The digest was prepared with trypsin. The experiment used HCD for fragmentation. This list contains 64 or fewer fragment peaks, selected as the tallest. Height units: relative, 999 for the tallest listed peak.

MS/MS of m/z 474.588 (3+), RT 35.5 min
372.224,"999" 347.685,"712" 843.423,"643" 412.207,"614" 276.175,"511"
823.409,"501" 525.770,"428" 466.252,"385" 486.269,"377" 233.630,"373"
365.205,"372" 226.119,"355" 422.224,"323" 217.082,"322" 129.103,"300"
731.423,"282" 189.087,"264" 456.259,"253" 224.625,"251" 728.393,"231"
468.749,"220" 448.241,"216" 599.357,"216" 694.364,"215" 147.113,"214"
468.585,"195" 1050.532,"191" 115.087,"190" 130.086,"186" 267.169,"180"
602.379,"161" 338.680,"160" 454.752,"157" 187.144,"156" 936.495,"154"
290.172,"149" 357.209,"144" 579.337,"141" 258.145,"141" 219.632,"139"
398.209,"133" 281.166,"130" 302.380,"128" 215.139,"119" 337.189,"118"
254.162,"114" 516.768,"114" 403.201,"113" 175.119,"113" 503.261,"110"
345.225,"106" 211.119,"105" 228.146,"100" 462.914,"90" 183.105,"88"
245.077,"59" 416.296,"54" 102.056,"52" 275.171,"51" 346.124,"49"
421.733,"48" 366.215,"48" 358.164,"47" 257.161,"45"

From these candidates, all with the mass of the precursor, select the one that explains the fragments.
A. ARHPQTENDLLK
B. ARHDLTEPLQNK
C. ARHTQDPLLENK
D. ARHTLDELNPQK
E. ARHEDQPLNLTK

ARHTLDELNPQK, choice D.

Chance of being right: 99%
Labelled peaks: 372.22 is y3, 347.69 is b6²⁺, 843.42 is y7, 412.21 is b7²⁺, 823.41 is b7, 525.77 is b9²⁺, 466.25 is b4, 486.27 is y4, 233.63 is b4²⁺, 365.21 is b3, 226.12 is PQ internal, 217.08 is DE-CO internal, 129.10 is y1-H2O, 224.63 is b4-H2O²⁺, 728.39 is y6, 468.75 is b8²⁺, 448.24 is b4-H2O, 599.36 is y5, 694.36 is b6, 147.11 is y1, 468.59 is parent-H2O³⁺, 1050.53 is b9, 130.09 is y1-NH3, 338.68 is b6-H2O²⁺, 187.14 is TL-CO internal, 936.50 is b8, 290.17 is b5²⁺, 579.34 is b5, 258.15 is y2-NH3, 281.17 is b5-H2O²⁺, 215.14 is TL internal, 516.77 is b9-H2O²⁺, 403.20 is b7-H2O²⁺, 211.12 is b2-NH3, 228.15 is b2, 183.11 is b3²⁺, 245.08 is DE internal, 102.06 is immonium E, 275.17 is y2, 358.16 is LDE internal, 257.16 is y2-H2O